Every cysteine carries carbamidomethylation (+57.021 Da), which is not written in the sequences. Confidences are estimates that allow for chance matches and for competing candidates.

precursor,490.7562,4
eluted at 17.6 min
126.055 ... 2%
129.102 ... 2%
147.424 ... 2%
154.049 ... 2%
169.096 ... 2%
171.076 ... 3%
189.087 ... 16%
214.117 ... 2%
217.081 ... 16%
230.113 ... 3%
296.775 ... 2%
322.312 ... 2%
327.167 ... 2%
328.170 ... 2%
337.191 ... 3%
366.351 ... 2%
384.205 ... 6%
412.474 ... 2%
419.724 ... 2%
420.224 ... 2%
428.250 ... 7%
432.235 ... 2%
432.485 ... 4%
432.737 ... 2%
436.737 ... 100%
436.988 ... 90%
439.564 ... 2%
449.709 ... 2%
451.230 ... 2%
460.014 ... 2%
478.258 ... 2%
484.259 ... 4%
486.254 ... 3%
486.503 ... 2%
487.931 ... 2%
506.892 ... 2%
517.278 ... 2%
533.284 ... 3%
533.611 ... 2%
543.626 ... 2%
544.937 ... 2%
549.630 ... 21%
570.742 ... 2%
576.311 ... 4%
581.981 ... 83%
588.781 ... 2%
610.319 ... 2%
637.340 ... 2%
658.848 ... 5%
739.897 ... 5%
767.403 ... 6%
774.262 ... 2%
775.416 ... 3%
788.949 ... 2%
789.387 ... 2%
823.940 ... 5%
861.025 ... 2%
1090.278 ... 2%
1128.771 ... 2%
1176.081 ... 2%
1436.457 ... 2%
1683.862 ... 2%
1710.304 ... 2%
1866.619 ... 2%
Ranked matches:
#1 SEPPAPRPGPPPGTGHPPSK, probability 90%
Mods: none
Molecular formula: C87H134N26O26
Precursor mass error: -0.3 ppm
Ion assignments:
y4+ 428.250
y15++ 739.897
y16++ 775.416
y16+++ 517.278
y17++ 823.940
y17+++ 549.630
y17++++ 412.474
y18+++ 581.981
y18++++ 436.737
b2+ 217.081
y1-H2O+ 129.102
b13-H2O++ 610.319
a2+ 189.087
precursor-H2O++++ 486.254
precursor-NH3++++ 486.503
y18++++ isotope 436.988

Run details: Experimental condition: run type: standard. Peptide fragmentation: HCD. No biological sample was used; the peptides were synthesised.